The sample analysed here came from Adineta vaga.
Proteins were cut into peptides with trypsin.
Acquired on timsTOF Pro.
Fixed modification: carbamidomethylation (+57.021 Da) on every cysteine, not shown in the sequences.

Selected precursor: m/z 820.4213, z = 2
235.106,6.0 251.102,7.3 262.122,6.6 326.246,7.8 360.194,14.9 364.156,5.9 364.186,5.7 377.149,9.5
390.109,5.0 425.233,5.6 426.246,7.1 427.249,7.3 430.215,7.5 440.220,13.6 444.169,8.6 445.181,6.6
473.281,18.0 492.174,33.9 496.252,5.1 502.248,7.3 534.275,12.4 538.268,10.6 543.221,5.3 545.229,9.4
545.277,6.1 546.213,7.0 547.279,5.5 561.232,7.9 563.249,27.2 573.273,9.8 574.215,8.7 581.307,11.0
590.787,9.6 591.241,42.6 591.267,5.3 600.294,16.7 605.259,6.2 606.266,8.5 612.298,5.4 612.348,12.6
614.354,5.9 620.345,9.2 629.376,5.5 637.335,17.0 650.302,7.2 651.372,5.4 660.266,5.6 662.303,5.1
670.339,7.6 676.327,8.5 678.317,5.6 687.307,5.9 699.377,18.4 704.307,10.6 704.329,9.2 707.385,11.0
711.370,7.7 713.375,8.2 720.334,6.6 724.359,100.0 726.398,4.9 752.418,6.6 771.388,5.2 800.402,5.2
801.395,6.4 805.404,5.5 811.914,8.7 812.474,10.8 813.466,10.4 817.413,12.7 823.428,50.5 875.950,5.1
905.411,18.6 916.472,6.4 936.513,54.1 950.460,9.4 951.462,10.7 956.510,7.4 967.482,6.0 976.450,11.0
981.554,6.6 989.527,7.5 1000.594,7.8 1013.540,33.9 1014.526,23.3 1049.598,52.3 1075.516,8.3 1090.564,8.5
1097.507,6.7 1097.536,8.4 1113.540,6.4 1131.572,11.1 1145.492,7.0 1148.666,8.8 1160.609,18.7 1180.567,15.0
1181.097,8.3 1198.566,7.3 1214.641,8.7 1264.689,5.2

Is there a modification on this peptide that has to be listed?
No, none.

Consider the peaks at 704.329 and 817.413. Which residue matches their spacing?
The two peaks differ by 113.084; this matches leucine or isoleucine (L/I), residue mass 113.084.

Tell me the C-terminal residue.
R = arginine.

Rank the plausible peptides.
FNDDVILVSVFSER (0.99)

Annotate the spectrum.
b2 262.122
internal VIL 326.246
b3 377.149
b4 492.174
y4 538.268
a5 563.249
b5-NH3 574.215
b5 591.241
y5 637.335
a6 676.327
b6-NH3 687.307
b6 704.329
y6 724.359
y7-H2O 805.404
parent-NH3 2+ 811.914
b7 817.413
y7 823.428
b8 916.472
y8 936.513
y9 1049.598
y10 1148.666

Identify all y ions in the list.
y4, y5, y6, y7, y8, y9 and y10.